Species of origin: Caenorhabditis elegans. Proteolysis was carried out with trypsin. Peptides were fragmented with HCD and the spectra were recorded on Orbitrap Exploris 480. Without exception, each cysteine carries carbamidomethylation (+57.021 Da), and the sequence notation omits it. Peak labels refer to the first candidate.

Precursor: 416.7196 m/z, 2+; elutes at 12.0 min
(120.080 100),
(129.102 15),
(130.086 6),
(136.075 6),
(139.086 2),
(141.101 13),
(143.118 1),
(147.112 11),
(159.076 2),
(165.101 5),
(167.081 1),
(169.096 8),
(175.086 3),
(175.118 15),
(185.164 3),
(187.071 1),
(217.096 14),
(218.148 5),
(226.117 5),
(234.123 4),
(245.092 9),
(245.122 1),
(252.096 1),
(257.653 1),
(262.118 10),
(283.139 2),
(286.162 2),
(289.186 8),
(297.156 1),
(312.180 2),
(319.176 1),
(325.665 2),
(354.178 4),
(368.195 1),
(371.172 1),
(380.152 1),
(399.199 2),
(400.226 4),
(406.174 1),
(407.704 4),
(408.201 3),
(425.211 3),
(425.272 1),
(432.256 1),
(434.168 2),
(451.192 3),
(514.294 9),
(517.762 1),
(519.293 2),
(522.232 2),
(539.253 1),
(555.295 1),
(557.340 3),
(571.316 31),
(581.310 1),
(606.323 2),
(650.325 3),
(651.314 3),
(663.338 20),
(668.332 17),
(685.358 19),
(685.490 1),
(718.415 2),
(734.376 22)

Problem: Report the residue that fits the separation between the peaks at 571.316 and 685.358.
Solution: That is a gap of 114.042, so it matches asparagine (N) (residue mass 114.043).

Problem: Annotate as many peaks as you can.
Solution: Imm-F (120.080), y6 (571.316), y7 (685.358), y7-NH3 (668.332), y1-H2O (129.102), y1 (147.112), b2 (262.118), b2-NH3 (245.092), y5 (514.294), y3 (289.186), y1-NH3 (130.086), y2 (218.148), internal PQ (226.117), internal GPQA (354.178), a2 (234.123), p-NH3(2+) (408.201), internal GPQ (283.139), y6(2+) (286.162), internal PQA (297.156), y5(2+) (257.653)

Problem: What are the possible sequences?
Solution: FNGPQAAK (confident, 99%)